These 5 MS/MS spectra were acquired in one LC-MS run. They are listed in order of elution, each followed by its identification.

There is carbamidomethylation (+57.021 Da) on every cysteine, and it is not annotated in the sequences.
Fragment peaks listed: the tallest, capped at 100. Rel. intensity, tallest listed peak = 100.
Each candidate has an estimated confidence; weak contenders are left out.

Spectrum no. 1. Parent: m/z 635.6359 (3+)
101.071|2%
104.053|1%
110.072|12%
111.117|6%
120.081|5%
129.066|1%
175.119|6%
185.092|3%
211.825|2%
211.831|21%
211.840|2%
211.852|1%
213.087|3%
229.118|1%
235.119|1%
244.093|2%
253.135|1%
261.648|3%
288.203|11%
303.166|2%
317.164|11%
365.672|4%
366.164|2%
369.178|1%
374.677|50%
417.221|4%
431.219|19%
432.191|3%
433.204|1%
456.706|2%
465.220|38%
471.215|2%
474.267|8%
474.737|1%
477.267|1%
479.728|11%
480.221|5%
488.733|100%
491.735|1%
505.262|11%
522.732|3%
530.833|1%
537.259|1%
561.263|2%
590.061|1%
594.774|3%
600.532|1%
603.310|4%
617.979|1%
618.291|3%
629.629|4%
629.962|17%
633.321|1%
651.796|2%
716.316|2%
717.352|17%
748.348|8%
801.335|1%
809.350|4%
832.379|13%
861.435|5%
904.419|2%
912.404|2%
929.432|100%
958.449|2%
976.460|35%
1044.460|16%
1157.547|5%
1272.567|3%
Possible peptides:
1. PGRGHQDLDPDNEGELR (very strong)
Modified residues: none
Backbone bonds with an ion: 12 of 16
Peak identities: 101.071 is immonium Q; 110.072 is immonium H; 175.119 is y1; 185.092 is internal DP-CO; 213.087 is internal DP; 229.118 is internal DL; 244.093 is internal QD; 253.135 is b5(2+); 288.203 is y2; 317.164 is b6(2+); 365.672 is b7-H2O(2+); 366.164 is b7-NH3(2+); 374.677 is b7(2+); 431.219 is b8(2+); 456.706 is y8-NH3(2+); 465.220 is y8(2+); 474.267 is y4; 477.267 is a5; 479.728 is b9-H2O(2+); 480.221 is b9-NH3(2+); 488.733 is b9(2+); 505.262 is b5; 522.732 is y9(2+); 537.259 is b10(2+); 594.774 is b11(2+); 603.310 is y5; 629.629 is parent-H2O(3+); 629.962 is parent-NH3(3+); 633.321 is b6; 651.796 is b12(2+); 716.316 is b13(2+); 717.352 is y6; 748.348 is b7; 809.350 is b15(2+); 832.379 is y7; 861.435 is b8; 904.419 is y16(2+); 912.404 is y8-NH3; 929.432 is y8; 958.449 is b9-H2O; 976.460 is b9; 1044.460 is y9; 1157.547 is y10; 1272.567 is y11

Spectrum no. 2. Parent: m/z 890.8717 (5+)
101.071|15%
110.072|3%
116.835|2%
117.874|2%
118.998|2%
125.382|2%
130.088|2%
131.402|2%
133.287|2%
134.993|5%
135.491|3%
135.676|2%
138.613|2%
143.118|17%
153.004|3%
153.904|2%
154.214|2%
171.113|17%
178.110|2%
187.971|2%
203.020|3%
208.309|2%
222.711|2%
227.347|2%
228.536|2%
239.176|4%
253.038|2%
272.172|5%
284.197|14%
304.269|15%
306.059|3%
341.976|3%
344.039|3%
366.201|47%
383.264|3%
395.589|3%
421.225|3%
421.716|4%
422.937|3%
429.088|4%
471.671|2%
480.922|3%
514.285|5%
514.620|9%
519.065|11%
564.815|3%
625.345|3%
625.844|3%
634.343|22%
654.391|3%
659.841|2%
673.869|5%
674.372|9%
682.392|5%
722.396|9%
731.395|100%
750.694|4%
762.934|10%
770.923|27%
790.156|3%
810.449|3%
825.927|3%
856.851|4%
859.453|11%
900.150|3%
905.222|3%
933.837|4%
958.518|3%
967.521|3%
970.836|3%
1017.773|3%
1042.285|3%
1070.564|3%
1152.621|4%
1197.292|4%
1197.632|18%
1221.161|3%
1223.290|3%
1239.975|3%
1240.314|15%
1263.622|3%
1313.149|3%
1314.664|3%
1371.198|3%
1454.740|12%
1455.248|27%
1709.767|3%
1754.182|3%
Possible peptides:
1. YHRGLLVDRPSETKTEEQGIPRPLHPPPPPPVQPPQHPR (strong)
Modified residues: none
Backbone bonds with an ion: 10 of 38
Peak identities: 101.071 is immonium Q; 110.072 is immonium H; 143.118 is internal GL-CO; 171.113 is internal GL; 272.172 is y2; 284.197 is internal GLL; 366.201 is y6(2+); 383.264 is internal GLLV; 421.716 is y7-NH3(2+); 514.285 is y14(3+); 514.620 is y14(3+)+i; 625.345 is y11(2+); 625.844 is y11(2+)+i; 634.343 is y5; 673.869 is y12(2+); 722.396 is y13(2+); 731.395 is y6; 770.923 is y14(2+); 859.453 is y7; 958.518 is y8; 1152.621 is y10

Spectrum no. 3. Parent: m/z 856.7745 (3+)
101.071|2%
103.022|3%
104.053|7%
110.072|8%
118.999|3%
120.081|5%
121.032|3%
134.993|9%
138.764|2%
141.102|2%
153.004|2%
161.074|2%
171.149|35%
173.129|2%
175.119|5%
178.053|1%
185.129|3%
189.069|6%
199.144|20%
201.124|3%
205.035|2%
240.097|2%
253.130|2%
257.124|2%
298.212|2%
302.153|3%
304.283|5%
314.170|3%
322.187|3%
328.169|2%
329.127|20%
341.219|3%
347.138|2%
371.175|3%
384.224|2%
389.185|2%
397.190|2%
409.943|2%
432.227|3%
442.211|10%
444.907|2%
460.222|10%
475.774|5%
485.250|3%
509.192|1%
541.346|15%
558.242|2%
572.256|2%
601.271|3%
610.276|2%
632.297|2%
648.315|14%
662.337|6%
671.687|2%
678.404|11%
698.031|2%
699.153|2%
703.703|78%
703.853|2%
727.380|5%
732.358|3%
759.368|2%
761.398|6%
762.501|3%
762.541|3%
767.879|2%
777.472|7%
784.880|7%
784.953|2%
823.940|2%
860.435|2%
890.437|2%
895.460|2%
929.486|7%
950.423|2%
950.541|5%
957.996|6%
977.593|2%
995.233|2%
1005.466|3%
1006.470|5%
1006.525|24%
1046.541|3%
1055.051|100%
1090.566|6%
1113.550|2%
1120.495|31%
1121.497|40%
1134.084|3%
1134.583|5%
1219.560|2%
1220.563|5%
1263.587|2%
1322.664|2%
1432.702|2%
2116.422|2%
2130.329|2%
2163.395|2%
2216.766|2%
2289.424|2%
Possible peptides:
1. GMLSAPPGPGGGGGGAGGGAQSLVHPGLVR (strong)
Modified residues: none
Backbone bonds with an ion: 13 of 29
Peak identities: 101.071 is immonium Q; 104.053 is immonium M; 110.072 is immonium H; 161.074 is a2; 175.119 is y1; 189.069 is b2; 257.124 is internal GAQ; 302.153 is b3; 371.175 is b4-H2O; 389.185 is b4; 432.227 is a5; 442.211 is b5-H2O; 460.222 is b5; 541.346 is y5; 678.404 is y6; 777.472 is y7; 823.940 is y19(2+); 929.486 is y22(2+); 957.996 is y23(2+); 977.593 is y9; 1006.525 is y24(2+); 1046.541 is y25-NH3(2+); 1055.051 is y25(2+); 1090.566 is y26(2+); 1134.084 is y27(2+); 1134.583 is y27(2+)+i

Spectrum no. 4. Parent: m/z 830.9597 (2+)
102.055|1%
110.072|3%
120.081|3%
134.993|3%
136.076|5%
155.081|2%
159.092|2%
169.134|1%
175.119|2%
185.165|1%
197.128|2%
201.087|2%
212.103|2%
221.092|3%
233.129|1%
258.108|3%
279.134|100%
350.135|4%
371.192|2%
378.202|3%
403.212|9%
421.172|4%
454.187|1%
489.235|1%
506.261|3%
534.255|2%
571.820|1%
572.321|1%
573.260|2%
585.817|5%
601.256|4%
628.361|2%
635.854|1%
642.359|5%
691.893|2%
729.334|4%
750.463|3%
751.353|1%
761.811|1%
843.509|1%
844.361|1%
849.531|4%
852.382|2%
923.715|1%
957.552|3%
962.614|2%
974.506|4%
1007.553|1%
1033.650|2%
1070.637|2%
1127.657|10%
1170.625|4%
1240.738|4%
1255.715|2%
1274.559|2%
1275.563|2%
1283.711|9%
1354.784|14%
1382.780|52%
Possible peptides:
1. YGEALGLNRPVLVPY (very strong)
Modified residues: none
Backbone bonds with an ion: 11 of 14
Peak identities: 102.055 is immonium E; 136.076 is immonium Y; 169.134 is internal PV-CO; 197.128 is internal PV; 201.087 is internal EA; 221.092 is b2; 258.108 is internal GEA; 279.134 is y2; 350.135 is b3; 371.192 is internal GEAL; 378.202 is y3; 421.172 is b4; 506.261 is a5; 534.255 is b5; 585.817 is b11(2+); 642.359 is b12(2+); 691.893 is b13(2+); 843.509 is y7; 957.552 is y8; 974.506 is b9; 1070.637 is y9; 1127.657 is y10; 1170.625 is b11; 1240.738 is y11; 1255.715 is a12; 1283.711 is b12; 1354.784 is a13; 1382.780 is b13

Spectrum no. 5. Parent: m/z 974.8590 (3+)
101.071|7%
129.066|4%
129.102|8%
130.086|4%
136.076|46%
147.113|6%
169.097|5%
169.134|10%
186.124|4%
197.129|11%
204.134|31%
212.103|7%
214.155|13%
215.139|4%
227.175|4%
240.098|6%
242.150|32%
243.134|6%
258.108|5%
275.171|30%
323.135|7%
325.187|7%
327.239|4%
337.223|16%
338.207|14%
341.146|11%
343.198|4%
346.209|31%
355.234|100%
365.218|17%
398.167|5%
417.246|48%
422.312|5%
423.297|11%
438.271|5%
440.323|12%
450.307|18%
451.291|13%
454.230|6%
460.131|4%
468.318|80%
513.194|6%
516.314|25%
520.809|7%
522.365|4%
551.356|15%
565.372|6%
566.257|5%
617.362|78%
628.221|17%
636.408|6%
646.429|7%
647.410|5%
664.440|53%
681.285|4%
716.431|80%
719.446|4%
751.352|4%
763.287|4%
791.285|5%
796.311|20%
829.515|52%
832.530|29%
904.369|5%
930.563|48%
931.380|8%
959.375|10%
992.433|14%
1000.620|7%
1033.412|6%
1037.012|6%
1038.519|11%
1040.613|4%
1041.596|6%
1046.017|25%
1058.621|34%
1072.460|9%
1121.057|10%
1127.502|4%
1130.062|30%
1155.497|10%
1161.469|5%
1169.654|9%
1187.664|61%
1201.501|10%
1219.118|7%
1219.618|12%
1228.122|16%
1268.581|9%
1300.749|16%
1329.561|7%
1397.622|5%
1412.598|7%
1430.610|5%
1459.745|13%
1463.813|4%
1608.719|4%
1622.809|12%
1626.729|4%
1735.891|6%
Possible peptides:
1. QILIPVPAPAGGDDDYIEQTLVTVAAAGK (very strong)
Modified residues: none
Backbone bonds with an ion: 21 of 28
Peak identities: 101.071 is a1; 129.066 is internal AG; 129.102 is y1-H2O; 130.086 is y1-NH3; 136.076 is immonium Y; 147.113 is y1; 169.097 is internal PA; 169.134 is internal PV-CO; 186.124 is y2-H2O; 197.129 is internal PV; 204.134 is y2; 214.155 is a2; 215.139 is internal TL; 227.175 is internal IL; 240.098 is internal EQ-H2O; 242.150 is b2; 243.134 is internal IE; 258.108 is internal EQ; 275.171 is y3; 325.187 is internal QTL-H2O; 327.239 is a3; 337.223 is b3-H2O; 338.207 is b3-NH3; 343.198 is internal QTL; 346.209 is y4; 355.234 is b3; 365.218 is internal PVPA; 398.167 is internal PAGGD; 417.246 is y5; 423.297 is internal LIPV; 440.323 is a4; 450.307 is b4-H2O; 451.291 is b4-NH3; 468.318 is b4; 513.194 is internal PAGGDD; 516.314 is y6; 520.809 is y11-H2O(2+); 565.372 is b5; 617.362 is y7; 646.429 is b6-H2O; 647.410 is b6-NH3; 664.440 is b6; 716.431 is y8; 829.515 is y9; 832.530 is b8; 930.563 is y10; 1000.620 is b10; 1037.012 is y21-H2O(2+); 1040.613 is b11-NH3; 1041.596 is y11-NH3; 1046.017 is y21(2+); 1058.621 is y11; 1121.057 is y23-H2O(2+); 1130.062 is y23(2+); 1169.654 is y12-H2O; 1187.664 is y12; 1219.118 is y25-H2O(2+); 1219.618 is y25-NH3(2+); 1228.122 is y25(2+); 1300.749 is y13; 1459.745 is b15; 1463.813 is y14; 1622.809 is b16; 1735.891 is b17

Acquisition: The material is from Homo sapiens. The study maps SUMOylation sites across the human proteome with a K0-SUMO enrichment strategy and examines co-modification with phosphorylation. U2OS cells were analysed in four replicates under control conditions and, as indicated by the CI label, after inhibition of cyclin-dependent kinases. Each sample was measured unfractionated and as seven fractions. Conditions of this sample: strain: U2OS; material: cells; extract: SUMO-modified peptides enriched; method: Q Exactive HF, unfractionated; fraction: unfractionated. Fragmentation technique: HCD.